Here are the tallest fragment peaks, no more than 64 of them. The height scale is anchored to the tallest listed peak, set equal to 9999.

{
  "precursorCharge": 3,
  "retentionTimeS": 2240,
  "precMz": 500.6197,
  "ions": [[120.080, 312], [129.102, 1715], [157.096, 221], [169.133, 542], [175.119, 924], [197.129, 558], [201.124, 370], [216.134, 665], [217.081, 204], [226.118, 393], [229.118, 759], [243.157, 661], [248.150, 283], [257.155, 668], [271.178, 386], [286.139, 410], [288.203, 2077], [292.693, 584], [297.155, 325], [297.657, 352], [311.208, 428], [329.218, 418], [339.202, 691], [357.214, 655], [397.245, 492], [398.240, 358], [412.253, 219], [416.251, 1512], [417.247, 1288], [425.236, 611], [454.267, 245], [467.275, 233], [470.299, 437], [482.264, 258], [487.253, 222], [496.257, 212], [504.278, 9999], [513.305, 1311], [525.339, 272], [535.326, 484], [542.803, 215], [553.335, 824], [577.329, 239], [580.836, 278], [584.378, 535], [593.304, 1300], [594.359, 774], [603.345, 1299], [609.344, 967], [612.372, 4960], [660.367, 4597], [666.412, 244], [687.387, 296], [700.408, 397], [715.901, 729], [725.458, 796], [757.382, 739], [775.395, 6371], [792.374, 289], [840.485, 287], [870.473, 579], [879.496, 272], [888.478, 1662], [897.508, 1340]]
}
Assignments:
- 175.119: y1 +R
- 288.203: y2 +L
- 417.247: y3 +E
- 504.278: y4 +S
- 603.345: y5 +V
- 660.367: y6 +G
- 775.395: y7 +D
- 888.478: y8 +L
- 542.803: y10^2+ +PV
- 216.134: b2 +SK
- 329.218: b3 +L
- 416.251: b4 +S
- 513.305: b5 +P
- 257.155: b5^2+
- 612.372: b6 +V
- 725.458: b7 +L
- 840.485: b8 +D
- 897.508: b9 +G
- 271.178: y2-NH3
- 487.253: y4-NH3
- 757.382: y7-H2O
- 870.473: y8-H2O
- 311.208: b3-H2O
- 398.240: b4-H2O
- 248.150: b5-H2O^2+
- 594.359: b6-H2O
- 879.496: b9-H2O
- 584.378: a6
- 129.102: int. GV-CO
- 157.096: int. GV
- 169.133: int. PV-CO
- 197.129: int. PV
- 201.124: int. LS
- 217.081: int. SE
- 229.118: int. LD
- 286.139: int. LDG
- 397.245: int. LSPV
- 425.236: int. PVLD
- 482.264: int. PVLDG
Possible sequences:
1) SKLSPVLDGVSELR [0.99]
Modifications: none
Elemental formula: C65H114N18O22
Precursor error: +1.2 ppm
Intensity explained: 81%
Bonds covered: 12 of 13
Observed mass: 1498.837 Da
Order taken from the database: S1-K2

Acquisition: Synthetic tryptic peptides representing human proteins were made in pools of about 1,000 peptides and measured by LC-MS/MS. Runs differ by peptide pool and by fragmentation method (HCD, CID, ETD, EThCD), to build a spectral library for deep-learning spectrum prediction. Experimental condition: run type: standard; material: synthetic tryptic peptide pool. Data were collected with HCD fragmentation on Orbitrap Fusion ETD. The peptides are synthetic standards.